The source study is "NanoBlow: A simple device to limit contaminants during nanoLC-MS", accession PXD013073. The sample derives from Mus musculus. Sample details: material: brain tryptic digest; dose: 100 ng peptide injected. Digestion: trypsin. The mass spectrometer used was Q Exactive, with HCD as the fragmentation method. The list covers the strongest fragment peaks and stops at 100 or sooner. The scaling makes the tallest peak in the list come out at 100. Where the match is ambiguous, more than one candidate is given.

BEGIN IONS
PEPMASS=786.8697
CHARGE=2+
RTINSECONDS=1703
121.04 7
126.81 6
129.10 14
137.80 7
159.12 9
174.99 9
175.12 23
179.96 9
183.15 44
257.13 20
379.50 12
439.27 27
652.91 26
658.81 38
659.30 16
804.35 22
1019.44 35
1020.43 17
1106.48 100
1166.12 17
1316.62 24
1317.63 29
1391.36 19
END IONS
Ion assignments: 1106.48 y10 | 658.81 y12^2+ | 1019.44 y9 | 1317.63 y12 isotope | 1316.62 y12 | 175.12 y1 | 804.35 y7 | 257.13 b3
Suggested sequence: AANPISSQEAENADR [0.90]
PTMs: none
Chemical formula: C62H101N21O27
Mass error: +4.6 ppm
Matched intensity: 55%
Bonds covered: 5 of 14
Protein's organism: Mus musculus
Neutral mass: 1571.725 Da
Order not fixed by the main ion series: A1-N3, P4-I5, S7-Q8, E9-D14